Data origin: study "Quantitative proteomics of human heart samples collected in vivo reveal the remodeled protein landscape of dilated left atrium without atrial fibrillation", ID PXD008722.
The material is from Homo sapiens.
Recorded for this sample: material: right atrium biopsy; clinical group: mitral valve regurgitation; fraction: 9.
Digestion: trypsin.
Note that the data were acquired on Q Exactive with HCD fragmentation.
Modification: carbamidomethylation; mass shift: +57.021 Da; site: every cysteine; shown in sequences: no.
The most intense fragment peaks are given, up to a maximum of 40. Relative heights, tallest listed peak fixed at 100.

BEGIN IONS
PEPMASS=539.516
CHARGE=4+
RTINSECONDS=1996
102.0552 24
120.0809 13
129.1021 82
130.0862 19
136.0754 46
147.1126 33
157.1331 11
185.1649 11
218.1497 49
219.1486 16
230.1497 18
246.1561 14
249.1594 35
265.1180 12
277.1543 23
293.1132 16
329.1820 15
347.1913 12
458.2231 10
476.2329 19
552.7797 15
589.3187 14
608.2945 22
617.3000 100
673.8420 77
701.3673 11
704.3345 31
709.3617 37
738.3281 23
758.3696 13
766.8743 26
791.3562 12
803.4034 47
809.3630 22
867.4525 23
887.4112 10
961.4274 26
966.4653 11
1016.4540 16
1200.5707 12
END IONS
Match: TKYETDAIQ[Deamidated]RTEELEEAK (prob. 98%)
Mods: deamidation on Q9
Calculated monoisotopic mass: 2154.0328 Da
Matched intensity: 68%
Cleavages seen: 11 of 17
Order taken from the database: T1-K2, Y3-T5, R10-E13
Labelled peaks:
102.06 imm. E
129.10 y1-H2O+
130.09 y1-NH3+
136.08 imm. Y
147.11 y1+
218.15 y2+
230.15 b2+
265.12 internal YE-CO
293.11 internal YE
329.18 y3-H2O+
347.19 y3+
458.22 y4-H2O+
476.23 y4+
552.78 y9++
589.32 y5+
608.29 y10-H2O++
617.30 y10++
673.84 y11++
709.36 y12++
738.33 b6+
766.87 y13++
791.36 b7-H2O+
809.36 b7+